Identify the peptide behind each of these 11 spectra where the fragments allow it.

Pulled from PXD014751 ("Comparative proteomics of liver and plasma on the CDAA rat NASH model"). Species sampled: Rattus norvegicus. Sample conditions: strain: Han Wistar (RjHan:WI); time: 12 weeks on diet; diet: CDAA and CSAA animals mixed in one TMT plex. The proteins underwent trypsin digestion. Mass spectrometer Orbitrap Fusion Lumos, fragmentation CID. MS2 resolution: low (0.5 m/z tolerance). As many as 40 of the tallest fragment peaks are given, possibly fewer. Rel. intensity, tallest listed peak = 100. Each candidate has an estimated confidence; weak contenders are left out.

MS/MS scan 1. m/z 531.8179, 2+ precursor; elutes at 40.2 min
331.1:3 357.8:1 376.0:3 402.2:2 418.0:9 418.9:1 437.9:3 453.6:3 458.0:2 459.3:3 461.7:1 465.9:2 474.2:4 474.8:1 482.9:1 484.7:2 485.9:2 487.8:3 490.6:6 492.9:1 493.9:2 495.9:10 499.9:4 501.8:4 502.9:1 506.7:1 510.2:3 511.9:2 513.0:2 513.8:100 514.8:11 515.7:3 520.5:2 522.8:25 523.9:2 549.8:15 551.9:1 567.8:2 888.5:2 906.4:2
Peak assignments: -
Leading candidate: unknown

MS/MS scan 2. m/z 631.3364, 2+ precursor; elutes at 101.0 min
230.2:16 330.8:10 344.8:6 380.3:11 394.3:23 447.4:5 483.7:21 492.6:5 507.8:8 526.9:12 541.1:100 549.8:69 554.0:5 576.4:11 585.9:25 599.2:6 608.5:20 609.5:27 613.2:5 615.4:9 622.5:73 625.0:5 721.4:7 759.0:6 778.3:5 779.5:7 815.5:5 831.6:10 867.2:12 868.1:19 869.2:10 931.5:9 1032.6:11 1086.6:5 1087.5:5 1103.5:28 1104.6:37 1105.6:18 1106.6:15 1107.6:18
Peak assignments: -
Leading candidate: none found

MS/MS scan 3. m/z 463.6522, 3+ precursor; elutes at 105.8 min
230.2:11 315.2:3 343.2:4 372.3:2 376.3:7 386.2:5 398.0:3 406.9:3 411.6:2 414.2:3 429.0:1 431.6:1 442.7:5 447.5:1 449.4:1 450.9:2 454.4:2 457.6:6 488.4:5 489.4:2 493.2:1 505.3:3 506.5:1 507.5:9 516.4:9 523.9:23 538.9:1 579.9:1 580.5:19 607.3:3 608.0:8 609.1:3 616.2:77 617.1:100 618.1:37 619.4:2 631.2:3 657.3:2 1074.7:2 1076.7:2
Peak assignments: -
Leading candidate: no peptide assigned

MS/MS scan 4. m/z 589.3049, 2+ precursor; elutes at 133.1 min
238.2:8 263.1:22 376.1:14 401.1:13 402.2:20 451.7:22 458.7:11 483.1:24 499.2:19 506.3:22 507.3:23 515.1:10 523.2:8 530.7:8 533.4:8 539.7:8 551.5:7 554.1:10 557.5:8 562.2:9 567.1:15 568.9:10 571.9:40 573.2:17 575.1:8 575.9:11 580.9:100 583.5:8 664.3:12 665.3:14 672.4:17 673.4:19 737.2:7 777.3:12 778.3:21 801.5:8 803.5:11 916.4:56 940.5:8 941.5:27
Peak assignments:
m/z 916.4: b6
m/z 506.3: b2
m/z 672.4: y6
Leading candidate: (+229.16)-FEPTDPSR
Certainty: 35%

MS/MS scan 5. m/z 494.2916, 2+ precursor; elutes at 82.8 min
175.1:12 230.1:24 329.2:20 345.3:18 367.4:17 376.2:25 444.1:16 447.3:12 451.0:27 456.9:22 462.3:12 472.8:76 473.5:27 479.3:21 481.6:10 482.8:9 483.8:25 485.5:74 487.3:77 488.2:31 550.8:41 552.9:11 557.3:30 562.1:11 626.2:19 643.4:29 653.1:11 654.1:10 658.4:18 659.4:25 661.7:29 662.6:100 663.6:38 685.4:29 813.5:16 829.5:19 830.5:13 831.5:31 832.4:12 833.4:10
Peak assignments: -
Leading candidate: no reliable match

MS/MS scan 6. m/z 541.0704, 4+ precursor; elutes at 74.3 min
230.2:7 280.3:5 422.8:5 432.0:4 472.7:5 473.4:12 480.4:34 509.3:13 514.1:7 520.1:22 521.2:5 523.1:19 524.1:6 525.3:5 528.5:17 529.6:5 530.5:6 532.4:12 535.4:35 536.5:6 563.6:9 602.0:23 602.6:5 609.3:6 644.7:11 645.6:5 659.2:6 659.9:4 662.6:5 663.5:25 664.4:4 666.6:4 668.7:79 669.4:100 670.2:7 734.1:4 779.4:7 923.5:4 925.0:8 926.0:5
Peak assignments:
m/z 480.4: b4²⁺
m/z 602.0: y6²⁺
m/z 528.5: y5-H2O²⁺
m/z 473.4: y2
m/z 563.6: b8³⁺
m/z 609.3: b6²⁺
m/z 422.8: b3²⁺
m/z 666.6: b7²⁺
Leading candidate: (+229.16)-K(+229.16)QEDEENK(+229.16)PK(+229.16)
Certainty: 80%

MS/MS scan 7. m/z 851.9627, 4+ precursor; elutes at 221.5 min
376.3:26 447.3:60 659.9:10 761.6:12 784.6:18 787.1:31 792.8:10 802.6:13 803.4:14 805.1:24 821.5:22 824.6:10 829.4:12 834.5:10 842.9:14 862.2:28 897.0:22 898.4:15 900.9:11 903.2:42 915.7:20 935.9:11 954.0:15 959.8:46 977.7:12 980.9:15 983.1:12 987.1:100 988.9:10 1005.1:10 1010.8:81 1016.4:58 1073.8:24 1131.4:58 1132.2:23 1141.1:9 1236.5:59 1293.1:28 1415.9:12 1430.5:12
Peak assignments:
m/z 447.3: y2
m/z 1236.5: b17²⁺
m/z 1016.4: b13²⁺
m/z 1131.4: b15²⁺
m/z 959.8: b12²⁺
m/z 903.2: b11²⁺
m/z 1293.1: b18²⁺
m/z 376.3: y1
m/z 805.1: b9²⁺
m/z 1073.8: b14²⁺
m/z 821.5: y5
m/z 803.4: y5-H2O
m/z 1430.5: b20²⁺
m/z 761.6: b8²⁺
m/z 1005.1: y22³⁺
Leading candidate: (+229.16)-YK(+229.16)EWVDQNSPVLLDDPILC(+57.02)DVAK(+229.16)
Certainty: 99%
PTMs: a TMT 6/10/11-plex tag on the N-terminus, a TMT 6/10/11-plex tag on K2, carbamidomethylation on C19 and a TMT 6/10/11-plex tag on K23 | Stretches of unproven order: K2-N8, P10-V11, P16-I17, C19-D20

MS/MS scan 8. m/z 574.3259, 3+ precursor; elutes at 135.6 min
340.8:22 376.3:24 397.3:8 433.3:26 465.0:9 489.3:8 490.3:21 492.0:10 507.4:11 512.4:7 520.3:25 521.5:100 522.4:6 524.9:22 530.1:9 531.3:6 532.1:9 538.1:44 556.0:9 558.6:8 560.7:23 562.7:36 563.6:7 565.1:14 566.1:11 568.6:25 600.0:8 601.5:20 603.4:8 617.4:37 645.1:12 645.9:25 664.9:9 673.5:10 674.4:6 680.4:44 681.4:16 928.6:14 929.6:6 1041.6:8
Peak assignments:
m/z 521.5: b8²⁺
m/z 680.4: y4
m/z 433.3: y2
m/z 520.3: y3
m/z 568.6: precursor-H2O³⁺
m/z 376.3: y1
m/z 340.8: y4²⁺
m/z 601.5: b9²⁺
m/z 681.4: y4 iso1
m/z 928.6: b7
m/z 645.1: b10²⁺
m/z 673.5: b11²⁺
m/z 465.0: b7²⁺
m/z 397.3: y5²⁺
m/z 1041.6: b8
m/z 512.4: b8-H2O²⁺
m/z 929.6: b7 iso1
Leading candidate: (+229.16)-VITVDGNIC(+57.02)SGK(+229.16)
Certainty: 90%
PTMs: a TMT 6/10/11-plex tag on the N-terminus, carbamidomethylation on C9 and a TMT 6/10/11-plex tag on K12 | Stretches of unproven order: V1-N7

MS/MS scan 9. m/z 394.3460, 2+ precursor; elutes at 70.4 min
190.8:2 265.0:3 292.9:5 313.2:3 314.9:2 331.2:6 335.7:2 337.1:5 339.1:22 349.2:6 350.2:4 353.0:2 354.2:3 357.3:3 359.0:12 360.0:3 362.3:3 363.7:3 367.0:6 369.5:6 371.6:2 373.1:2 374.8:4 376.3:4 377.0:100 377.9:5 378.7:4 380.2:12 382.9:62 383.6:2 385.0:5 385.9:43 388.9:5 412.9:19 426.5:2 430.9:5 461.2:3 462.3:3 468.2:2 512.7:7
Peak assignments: -
Leading candidate: unidentified

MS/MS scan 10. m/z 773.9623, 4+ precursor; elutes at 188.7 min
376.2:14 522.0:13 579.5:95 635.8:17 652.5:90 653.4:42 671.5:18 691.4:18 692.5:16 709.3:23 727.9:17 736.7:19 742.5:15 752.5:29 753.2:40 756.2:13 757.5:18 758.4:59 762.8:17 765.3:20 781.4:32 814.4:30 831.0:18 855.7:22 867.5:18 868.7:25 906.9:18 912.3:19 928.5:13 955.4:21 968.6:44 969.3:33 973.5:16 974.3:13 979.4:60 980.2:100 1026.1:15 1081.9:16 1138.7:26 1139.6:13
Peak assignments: -
Leading candidate: none found

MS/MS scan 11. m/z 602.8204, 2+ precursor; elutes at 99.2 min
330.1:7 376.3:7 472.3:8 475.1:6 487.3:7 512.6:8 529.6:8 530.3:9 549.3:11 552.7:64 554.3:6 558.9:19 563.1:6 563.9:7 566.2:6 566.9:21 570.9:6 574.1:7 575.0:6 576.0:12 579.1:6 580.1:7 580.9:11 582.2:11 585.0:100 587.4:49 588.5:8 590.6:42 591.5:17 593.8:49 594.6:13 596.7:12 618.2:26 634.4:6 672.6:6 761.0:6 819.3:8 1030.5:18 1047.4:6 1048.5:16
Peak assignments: -
Leading candidate: not identified